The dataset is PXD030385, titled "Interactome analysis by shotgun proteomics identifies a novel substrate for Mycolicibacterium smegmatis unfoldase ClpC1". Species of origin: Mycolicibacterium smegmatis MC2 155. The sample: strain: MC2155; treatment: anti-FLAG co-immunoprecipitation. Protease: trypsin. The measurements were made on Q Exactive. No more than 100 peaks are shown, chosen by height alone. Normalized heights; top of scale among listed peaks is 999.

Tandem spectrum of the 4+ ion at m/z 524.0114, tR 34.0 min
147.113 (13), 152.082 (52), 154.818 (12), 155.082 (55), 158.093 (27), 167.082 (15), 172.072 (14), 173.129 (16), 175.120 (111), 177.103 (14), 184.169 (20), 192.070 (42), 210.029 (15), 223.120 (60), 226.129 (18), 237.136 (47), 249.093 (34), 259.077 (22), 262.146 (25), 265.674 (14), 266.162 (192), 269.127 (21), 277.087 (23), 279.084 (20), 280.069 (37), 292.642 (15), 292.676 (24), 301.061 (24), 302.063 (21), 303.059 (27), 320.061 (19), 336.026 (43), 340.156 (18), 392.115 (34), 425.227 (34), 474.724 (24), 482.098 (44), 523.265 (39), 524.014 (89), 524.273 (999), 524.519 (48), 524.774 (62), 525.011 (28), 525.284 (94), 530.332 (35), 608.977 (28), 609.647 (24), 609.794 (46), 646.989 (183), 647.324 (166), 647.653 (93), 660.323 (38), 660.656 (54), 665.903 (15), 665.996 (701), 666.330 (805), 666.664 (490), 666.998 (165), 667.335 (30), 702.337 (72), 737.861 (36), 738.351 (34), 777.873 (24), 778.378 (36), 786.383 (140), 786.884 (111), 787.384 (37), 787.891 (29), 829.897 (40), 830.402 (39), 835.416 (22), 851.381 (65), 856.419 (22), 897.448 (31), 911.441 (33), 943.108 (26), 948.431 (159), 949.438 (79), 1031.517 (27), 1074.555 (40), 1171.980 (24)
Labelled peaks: 155.082: b2, 158.093: y1-17, 172.072: int GN, 175.120: y1, 269.127: b4, 474.724: y11(2+), 524.014: precursor(4+), 608.977: y20(3+), 609.794: y14(2+), 646.989: y22(3+), 647.324: y22(3+)+i, 647.653: y22(3+)+2i, 665.996: y23(3+), 666.330: y23(3+)+i, 666.664: y23(3+)+2i, 666.998: y23(3+)+3i, 702.337: y16(2+), 737.861: y17(2+), 777.873: y18-17(2+), 778.378: y18-17(2+)+i, 786.383: y18(2+), 786.884: y18(2+)+i, 787.384: y18(2+)+2i, 787.891: y18(2+)+3i, 851.381: y10, 948.431: y11, 949.438: y11+i
Proposed peptides: {"PGGGPRPAGQGGRPGGGGGGGNYR": "90%"}
Formula: C85H133N35O28
Neutral mass: 2092.016 Da
Order taken from the database: P5-R6, G9-Q10, G11-R13, G15-Y23